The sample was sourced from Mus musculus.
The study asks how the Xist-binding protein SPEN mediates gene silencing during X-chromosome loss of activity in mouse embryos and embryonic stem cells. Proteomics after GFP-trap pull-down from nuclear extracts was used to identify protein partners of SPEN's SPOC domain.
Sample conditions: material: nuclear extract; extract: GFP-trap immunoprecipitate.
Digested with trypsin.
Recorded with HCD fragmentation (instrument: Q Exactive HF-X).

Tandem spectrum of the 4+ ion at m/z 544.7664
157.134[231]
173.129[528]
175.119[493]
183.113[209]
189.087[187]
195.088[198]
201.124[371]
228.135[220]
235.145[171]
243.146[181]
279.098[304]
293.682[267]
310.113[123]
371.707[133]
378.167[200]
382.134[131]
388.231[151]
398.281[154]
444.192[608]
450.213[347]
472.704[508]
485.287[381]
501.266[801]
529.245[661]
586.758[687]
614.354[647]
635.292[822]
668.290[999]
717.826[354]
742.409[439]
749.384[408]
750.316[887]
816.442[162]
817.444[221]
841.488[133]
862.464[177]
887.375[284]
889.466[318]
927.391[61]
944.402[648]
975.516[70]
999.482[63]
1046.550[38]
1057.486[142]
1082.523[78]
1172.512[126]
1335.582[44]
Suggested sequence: SEKGVIQVYDLGHDGQGMSR (99%)
Elemental formula: C91H146N28O32S; Monoisotopic mass: 2175.0379 Da; Share of listed intensity explained: 71%; Bonds covered: 12 of 19; Source protein: Nuclear pore complex protein Nup155 (Nup155, Q99P88); Position in protein: 295-314; Taxon: Mus musculus; Order not fixed by the main ion series: S1-V5, G15-Q16, G17-S19
Peak assignments: 668.29: y12++, 750.32: y7, 635.29: y6, 501.27: b5, 586.76: y11++, 529.25: y10++, 944.40: y9, 614.35: b6, 444.19: y8++, 472.70: y9++, 175.12: y1, 742.41: b7, 717.83: y13++, 450.21: y4, 279.10: internal YD, 887.38: y8, 228.14: internal QV, 378.17: internal VYD, 195.09: internal GH, 189.09: a2, 1057.49: y10, 371.71: b7++, 1172.51: y11, 310.11: internal GHD, 1335.58: y12